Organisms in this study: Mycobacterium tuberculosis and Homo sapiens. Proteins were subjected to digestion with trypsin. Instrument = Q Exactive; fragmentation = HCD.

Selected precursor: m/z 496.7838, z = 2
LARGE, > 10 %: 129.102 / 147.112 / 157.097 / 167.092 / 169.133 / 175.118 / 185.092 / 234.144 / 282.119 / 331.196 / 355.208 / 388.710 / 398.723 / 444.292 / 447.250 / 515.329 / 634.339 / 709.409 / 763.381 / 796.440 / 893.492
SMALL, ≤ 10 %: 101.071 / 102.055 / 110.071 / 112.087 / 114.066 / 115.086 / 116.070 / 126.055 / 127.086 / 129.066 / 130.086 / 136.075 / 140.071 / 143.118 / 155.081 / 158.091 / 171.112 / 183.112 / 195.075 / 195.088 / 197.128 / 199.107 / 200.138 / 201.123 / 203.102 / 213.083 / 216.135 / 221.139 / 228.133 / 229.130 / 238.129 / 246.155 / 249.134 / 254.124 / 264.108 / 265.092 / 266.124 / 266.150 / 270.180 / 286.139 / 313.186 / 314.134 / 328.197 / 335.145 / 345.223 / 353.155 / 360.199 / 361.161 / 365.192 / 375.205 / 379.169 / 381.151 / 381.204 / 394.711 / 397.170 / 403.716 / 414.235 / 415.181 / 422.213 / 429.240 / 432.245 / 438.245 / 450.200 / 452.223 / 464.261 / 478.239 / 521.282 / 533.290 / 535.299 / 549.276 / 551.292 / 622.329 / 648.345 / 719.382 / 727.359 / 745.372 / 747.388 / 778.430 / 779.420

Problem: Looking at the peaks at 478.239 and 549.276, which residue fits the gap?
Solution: Gap 71.037: alanine (A), residue mass 71.037.

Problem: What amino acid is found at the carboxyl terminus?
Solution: R, that is, arginine.

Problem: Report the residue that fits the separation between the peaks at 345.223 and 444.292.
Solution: The interval measures 99.069 and matches valine (V), residue mass 99.068.

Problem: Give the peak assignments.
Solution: {"175.118": "y1 +R", "246.155": "y2 +A", "345.223": "y3 +V", "444.292": "y4 +V", "515.329": "y5 +A", "709.409": "y6 +H(cam)", "355.208": "y6²⁺", "796.440": "y7 +S", "398.723": "y7²⁺", "893.492": "y8 +P", "447.250": "y8²⁺", "197.128": "b2 +VP", "478.239": "b4 +SH(cam)", "549.276": "b5 +A", "648.345": "b6 +V", "158.091": "y1-NH3", "229.130": "y2-NH3", "328.197": "y3-NH3", "778.430": "y7-H2O", "779.420": "y7-NH3", "438.245": "y8-H2O²⁺", "266.150": "b3-H2O", "169.133": "a2", "521.282": "a5", "143.118": "internal AV-CO", "157.097": "internal PS-CO", "171.112": "internal AV", "185.092": "internal PS", "238.129": "internal H(cam)A-CO", "254.124": "internal SH(cam)-CO", "264.108": "internal SH(cam)-H2O", "266.124": "internal H(cam)A", "270.180": "internal AVV", "282.119": "internal SH(cam)", "335.145": "internal SH(cam)A-H2O", "353.155": "internal SH(cam)A", "361.161": "internal PSH(cam)-H2O", "365.192": "internal H(cam)AV", "379.169": "internal PSH(cam)", "452.223": "internal SH(cam)AV", "464.261": "internal H(cam)AVV", "110.071": "imm. H", "112.087": "imm. R-NH3"}

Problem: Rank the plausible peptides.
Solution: VPSH(cam)AVVAR
Conf.: 90%